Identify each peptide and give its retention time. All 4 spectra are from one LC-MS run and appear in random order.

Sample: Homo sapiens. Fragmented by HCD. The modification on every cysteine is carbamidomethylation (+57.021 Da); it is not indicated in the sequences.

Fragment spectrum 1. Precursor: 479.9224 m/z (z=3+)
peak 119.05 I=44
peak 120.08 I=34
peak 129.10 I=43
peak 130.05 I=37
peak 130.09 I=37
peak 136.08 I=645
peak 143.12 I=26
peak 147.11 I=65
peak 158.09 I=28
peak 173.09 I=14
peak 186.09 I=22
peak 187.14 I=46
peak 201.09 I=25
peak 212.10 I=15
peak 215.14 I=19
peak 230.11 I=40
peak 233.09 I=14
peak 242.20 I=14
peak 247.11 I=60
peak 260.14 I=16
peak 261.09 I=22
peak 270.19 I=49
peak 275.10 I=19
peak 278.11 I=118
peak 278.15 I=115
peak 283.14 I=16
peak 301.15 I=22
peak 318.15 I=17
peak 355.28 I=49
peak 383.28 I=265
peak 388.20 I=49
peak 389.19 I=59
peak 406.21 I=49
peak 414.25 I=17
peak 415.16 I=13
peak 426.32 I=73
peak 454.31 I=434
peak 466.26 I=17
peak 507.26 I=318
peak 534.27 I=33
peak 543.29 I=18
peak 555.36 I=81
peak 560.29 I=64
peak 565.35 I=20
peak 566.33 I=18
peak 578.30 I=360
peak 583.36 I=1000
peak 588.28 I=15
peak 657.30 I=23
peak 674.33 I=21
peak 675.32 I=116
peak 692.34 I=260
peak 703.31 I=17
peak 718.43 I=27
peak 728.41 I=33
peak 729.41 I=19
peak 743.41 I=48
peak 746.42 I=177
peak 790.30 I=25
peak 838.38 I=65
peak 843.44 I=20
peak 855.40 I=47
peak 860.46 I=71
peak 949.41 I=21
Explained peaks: 147.11 -> y1 | 278.15 -> y2 | 406.21 -> y3 | 507.26 -> y4 | 578.30 -> y5 | 692.34 -> y6 | 855.40 -> y7 | 270.19 -> b2 | 383.28 -> b3 | 454.31 -> b4 | 583.36 -> b5 | 746.42 -> b6 | 860.46 -> b7 | 466.26 -> b8^2 | 129.10 -> y1-H2O | 130.09 -> y1-NH3 | 260.14 -> y2-H2O | 388.20 -> y3-H2O | 389.19 -> y3-NH3 | 560.29 -> y5-H2O | 674.33 -> y6-H2O | 675.32 -> y6-NH3 | 838.38 -> y7-NH3 | 565.35 -> b5-H2O | 566.33 -> b5-NH3 | 728.41 -> b6-H2O | 843.44 -> b7-NH3 | 242.20 -> a2 | 355.28 -> a3 | 426.32 -> a4 | 555.36 -> a5 | 718.43 -> a6 | 158.09 -> int. NA-CO | 173.09 -> int. AT | 186.09 -> int. NA | 201.09 -> int. AE | 212.10 -> int. TQ-H2O | 230.11 -> int. TQ | 278.11 -> int. YN | 283.14 -> int. ATQ-H2O | 301.15 -> int. ATQ | 136.08 -> immonium Y
Assignment: RLLAEYNATQMK (confidence 99%)
tR = 34.7 min

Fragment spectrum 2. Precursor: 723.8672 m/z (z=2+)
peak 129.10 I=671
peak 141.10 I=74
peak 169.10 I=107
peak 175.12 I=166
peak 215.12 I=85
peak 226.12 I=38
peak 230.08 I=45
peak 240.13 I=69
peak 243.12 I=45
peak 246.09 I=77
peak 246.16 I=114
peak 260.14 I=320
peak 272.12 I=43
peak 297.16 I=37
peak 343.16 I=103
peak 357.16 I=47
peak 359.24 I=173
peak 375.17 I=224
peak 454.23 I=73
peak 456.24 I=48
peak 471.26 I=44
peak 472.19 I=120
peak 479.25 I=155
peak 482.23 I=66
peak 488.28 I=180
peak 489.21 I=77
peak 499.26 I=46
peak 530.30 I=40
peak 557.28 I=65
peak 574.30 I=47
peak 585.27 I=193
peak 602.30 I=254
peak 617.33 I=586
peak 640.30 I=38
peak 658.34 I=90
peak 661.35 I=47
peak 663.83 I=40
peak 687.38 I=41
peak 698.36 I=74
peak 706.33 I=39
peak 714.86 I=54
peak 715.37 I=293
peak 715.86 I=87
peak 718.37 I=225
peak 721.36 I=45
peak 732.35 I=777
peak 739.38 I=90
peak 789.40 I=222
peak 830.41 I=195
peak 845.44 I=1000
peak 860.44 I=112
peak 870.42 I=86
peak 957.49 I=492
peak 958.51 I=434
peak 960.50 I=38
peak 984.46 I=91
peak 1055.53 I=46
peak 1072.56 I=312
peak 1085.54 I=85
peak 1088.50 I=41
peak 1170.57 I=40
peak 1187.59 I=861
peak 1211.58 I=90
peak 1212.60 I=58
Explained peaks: 175.12 -> y1 | 246.16 -> y2 | 359.24 -> y3 | 488.28 -> y4 | 617.33 -> y5 | 732.35 -> y6 | 845.44 -> y7 | 1072.56 -> y9 | 1187.59 -> y10 | 658.34 -> y11^2 | 260.14 -> b2 | 375.17 -> b3 | 489.21 -> b4 | 602.30 -> b5 | 715.37 -> b6 | 830.41 -> b7 | 1088.50 -> b9 | 471.26 -> y4-NH3 | 1170.57 -> y10-NH3 | 243.12 -> b2-NH3 | 357.16 -> b3-H2O | 472.19 -> b4-NH3 | 585.27 -> b5-NH3 | 698.36 -> b6-NH3 | 574.30 -> a5 | 687.38 -> a6 | 714.86 -> precursor-H2O^2 | 230.08 -> int. DN | 343.16 -> int. DNL | 456.24 -> int. DNLI
Assignment: MKDNLIDEELAR (confidence 99%)
tR = 39.8 min

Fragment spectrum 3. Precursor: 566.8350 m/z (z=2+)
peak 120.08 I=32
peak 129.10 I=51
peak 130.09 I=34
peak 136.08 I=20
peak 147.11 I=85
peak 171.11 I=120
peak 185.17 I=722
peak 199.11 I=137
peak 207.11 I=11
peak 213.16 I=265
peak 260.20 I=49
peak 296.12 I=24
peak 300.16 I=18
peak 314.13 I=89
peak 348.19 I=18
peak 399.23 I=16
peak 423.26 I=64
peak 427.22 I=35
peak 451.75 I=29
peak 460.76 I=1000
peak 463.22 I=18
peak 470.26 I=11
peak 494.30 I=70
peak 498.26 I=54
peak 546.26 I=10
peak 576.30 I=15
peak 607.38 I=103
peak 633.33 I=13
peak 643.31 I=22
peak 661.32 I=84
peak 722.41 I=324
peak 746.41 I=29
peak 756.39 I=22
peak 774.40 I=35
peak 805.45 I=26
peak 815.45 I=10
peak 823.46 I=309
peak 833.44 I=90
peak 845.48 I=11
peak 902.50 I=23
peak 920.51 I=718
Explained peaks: 147.11 -> y1 | 260.20 -> y2 | 423.26 -> y3 | 494.30 -> y4 | 607.38 -> y5 | 722.41 -> y6 | 823.46 -> y7 | 920.51 -> y8 | 460.76 -> y8^2 | 213.16 -> b2 | 129.10 -> y1-H2O | 130.09 -> y1-NH3 | 805.45 -> y7-H2O | 902.50 -> y8-H2O | 451.75 -> y8-H2O^2 | 185.17 -> a2 | 171.11 -> int. PT-CO | 199.11 -> int. PT | 296.12 -> int. PTD-H2O | 300.16 -> int. DLA | 314.13 -> int. PTD | 348.19 -> int. LAY | 427.22 -> int. PTDL | 463.22 -> int. DLAY | 498.26 -> int. PTDLA | 661.32 -> int. PTDLAY | 136.08 -> immonium Y
Assignment: LVPTDLAYLK (confidence 99%)
tR = 45.0 min

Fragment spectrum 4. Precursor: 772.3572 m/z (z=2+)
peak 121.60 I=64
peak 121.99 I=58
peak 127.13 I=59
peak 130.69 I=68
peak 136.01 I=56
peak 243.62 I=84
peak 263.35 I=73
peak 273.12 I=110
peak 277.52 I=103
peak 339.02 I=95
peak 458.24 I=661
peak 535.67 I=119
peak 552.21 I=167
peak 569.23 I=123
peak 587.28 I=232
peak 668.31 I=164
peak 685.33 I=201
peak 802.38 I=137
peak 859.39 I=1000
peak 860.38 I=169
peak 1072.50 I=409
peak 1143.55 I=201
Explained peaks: 458.24 -> y4 | 587.28 -> y5 | 802.38 -> y7 | 859.39 -> y8 | 1072.50 -> y10 | 1143.55 -> y11 | 273.12 -> b3 | 685.33 -> b7 | 569.23 -> b6-NH3 | 668.31 -> b7-NH3
Assignment: SNAQANVGSQEPADR (confidence 99%)
tR = 16.6 min